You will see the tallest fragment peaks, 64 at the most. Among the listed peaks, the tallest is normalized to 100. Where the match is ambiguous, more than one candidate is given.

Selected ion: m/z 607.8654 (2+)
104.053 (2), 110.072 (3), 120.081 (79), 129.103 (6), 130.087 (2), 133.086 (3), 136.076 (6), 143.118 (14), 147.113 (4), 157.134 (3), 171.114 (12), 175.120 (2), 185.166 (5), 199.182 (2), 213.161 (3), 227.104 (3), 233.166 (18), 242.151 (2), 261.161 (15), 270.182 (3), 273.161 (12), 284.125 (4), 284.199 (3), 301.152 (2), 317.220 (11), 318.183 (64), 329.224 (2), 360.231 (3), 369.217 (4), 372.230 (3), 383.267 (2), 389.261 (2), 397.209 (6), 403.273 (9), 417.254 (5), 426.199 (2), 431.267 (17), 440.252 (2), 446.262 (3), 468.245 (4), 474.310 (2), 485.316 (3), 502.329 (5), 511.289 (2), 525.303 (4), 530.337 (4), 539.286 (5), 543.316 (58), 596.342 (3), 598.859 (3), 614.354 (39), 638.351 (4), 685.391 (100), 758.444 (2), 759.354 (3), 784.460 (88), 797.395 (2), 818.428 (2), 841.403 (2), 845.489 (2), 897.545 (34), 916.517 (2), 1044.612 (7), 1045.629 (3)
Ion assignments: 685.391: y7, 784.460: y8, 120.081: F immonium, 318.183: b3, 543.316: y5, 614.354: y6, 897.545: y9, 233.166: int. LF-CO, 431.267: b4, 261.161: int. LF, 143.118: a2, 171.114: b2, 317.220: y3, 403.273: a4, 1044.612: y10, 397.209: int. PEGL, 129.103: y1-H2O, 185.166: int. LV-CO, 147.113: y1, 284.125: int. PEG, 525.303: y5-H2O, 530.337: b5, 213.161: int. LV, 596.342: y6-H2O, 227.104: int. PE, 446.262: y4, 360.231: int. FLV, 598.859: prec-H2O²⁺, 284.199: int. LVA, 130.087: y1-NH3, 242.151: int. VAA
Best match: GLFLVAAPEGLK - high
PTMs: none
Formula: C58H95N13O15
Calculated monoisotopic mass: 1213.7071 Da
Explained intensity: 86%
From protein: Uracil phosphoribosyltransferase (upp, Q72DA4)
Protein positions: 156-167
Observed mass: 1213.716 Da
Order taken from the database: G1-L2, G10-L11

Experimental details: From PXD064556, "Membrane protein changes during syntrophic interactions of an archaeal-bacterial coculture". The study covers Nitratidesulfovibrio vulgaris str. Hildenborough and Methanococcus maripaludis S2. Experimental condition: material: whole cells; medium: CCMA medium, anaerobic, 37 °C; time: stationary phase. The protease used was trypsin. Fragmentation by HCD; spectra measured on Orbitrap Exploris 480.